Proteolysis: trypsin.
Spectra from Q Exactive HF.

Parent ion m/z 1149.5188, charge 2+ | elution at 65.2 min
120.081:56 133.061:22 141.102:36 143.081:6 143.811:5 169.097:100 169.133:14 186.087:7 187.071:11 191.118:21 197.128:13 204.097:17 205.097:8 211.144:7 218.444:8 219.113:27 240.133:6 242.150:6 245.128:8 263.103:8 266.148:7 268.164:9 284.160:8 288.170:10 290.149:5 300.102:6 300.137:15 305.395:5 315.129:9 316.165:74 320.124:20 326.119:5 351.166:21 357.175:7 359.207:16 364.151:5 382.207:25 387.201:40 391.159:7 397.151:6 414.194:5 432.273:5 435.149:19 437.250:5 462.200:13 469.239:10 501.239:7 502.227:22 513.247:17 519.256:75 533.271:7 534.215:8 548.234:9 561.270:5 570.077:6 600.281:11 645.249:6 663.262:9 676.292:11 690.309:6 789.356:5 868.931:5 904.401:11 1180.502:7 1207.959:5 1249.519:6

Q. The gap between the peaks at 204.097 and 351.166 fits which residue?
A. Between the peaks lies a gap of 147.069, matching phenylalanine (F), for which the residue mass is 147.068.

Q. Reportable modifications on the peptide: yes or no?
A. None to report.

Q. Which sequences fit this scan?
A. AAVDGFDLDFESPVANMPAFAN
Reliability: very strong, 99%
Other contenders: none in contention

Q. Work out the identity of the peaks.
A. y5 (519.256), int. PAF (316.165), immonium F (120.081), int. PAFA (387.201), int. PVAN (382.207), y5-17 (502.227), y1 (133.061), y3 (351.166), int. DGF (320.124), int. DGFD (435.149), int. PVANM (513.247), y2 (204.097), int. MPA (300.137), y2-17 (187.071), b7 (676.292), b9 (904.401), int. PVA (268.164), int. SPV (284.160), int. SPV-18 (266.148), y2-18 (186.087), a6 (533.271), b4 (357.175), b11 (1180.502), b2 (143.081), b3 (242.150), int. AFA (290.149), int. FES (364.151), b6 (561.270), b5 (414.194)